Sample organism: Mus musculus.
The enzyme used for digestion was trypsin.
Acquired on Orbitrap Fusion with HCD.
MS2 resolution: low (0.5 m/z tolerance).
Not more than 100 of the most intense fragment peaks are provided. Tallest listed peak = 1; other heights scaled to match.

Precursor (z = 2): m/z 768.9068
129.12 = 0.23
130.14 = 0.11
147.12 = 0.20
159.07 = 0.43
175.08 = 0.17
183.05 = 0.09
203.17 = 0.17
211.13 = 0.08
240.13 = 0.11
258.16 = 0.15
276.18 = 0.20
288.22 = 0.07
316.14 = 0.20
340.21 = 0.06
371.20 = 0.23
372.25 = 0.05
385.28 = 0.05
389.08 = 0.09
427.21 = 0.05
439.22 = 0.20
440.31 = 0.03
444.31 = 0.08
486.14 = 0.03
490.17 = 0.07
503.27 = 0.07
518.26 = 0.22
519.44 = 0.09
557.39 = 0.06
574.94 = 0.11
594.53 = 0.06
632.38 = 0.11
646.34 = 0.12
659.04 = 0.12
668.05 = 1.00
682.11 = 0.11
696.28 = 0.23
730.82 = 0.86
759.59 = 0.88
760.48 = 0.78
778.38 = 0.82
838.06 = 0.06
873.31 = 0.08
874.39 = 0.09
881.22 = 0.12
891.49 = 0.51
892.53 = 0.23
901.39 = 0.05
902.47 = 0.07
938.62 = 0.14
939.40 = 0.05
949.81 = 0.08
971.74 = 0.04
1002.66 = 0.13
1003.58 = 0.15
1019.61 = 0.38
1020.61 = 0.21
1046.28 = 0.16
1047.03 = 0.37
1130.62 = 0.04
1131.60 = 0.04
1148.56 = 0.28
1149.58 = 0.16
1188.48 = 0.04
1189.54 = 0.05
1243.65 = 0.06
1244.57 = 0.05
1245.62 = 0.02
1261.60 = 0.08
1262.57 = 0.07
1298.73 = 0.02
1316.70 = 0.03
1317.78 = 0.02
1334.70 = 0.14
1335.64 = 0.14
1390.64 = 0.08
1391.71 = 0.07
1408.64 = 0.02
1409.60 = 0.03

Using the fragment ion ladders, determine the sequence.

Precursor m/z 768.9068, charge 2+, neutral mass 1535.799 Da.

The y series goes from the C-terminus, and its starting value is water plus a proton (19.018):
y1 147.12: +128.10 = K/Q
y2 276.18: +129.06 = E
y3 439.22: +163.04 = Y
y ion 778.38: +339.16 = a stretch that the mass alone does not identify
y ion 891.49: +113.11 = L/I
y ion 1019.61: +128.12 = K/Q
y ion 1148.56: +128.95 = E
y ion 1334.70: +186.14 = W
Difference between MH+ and the last y ion: 202.11 = a gap, perhaps A + M, or C + V, or D + S, or T + T

Stepping through the b ions from the N-terminus, beginning from a proton (1.007):
b2 203.17: +202.16 = a gap, perhaps A + M, or C + V, or D + S, or T + T
b3 389.08: +185.91 = W
b4 518.26: +129.18 = E
b5 646.34: +128.08 = K/Q
b ion 1261.60: +615.26 = a stretch that the mass alone does not identify
b ion 1390.64: +129.04 = E
Subtracting water and the last b ion from MH+: 128.16 = K/Q

Partial sequence: (202.16 Da)WE(K/Q)L(339.16 Da)YE(K/Q). Mass does not tell L from I, so L stands for either.

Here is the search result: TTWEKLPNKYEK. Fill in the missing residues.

202.16: TT, 202.095 by calculation
339.16: PNK, 339.191 by calculation
Its calculated mass is 1535.798 Da, and the precursor gives 1535.799.

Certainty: 99%
Peak identities: 668.05 (y10^2), 778.38 (y6), 891.49 (y7), 159.07 (imm W), 1019.61 (y8), 1148.56 (y9), 892.53 (y7 iso1), 129.12 (y1-18), 371.20 (b3-18), 518.26 (b4), 1020.61 (y8 iso1), 147.12 (y1), 439.22 (y3), 276.18 (y2), 175.08 (a2), 203.17 (b2), 1149.58 (y9 iso1), 258.16 (y2-18), 1334.70 (y10), 1335.64 (y10 iso1), 1002.66 (y8-17), 659.04 (y10-18^2), 646.34 (b5), 574.94 (y9^2), 389.08 (b3), 874.39 (y7-17), 519.44 (b4 iso1), 1261.60 (b10), 1390.64 (b11), 1391.71 (b11 iso1), 1262.57 (b10 iso1), 490.17 (a4), 1243.65 (b10-18), 372.25 (b3-18 iso1), 1131.60 (y9-17), 1130.62 (y9-18), 440.31 (y3 iso1), 1316.70 (y10-18)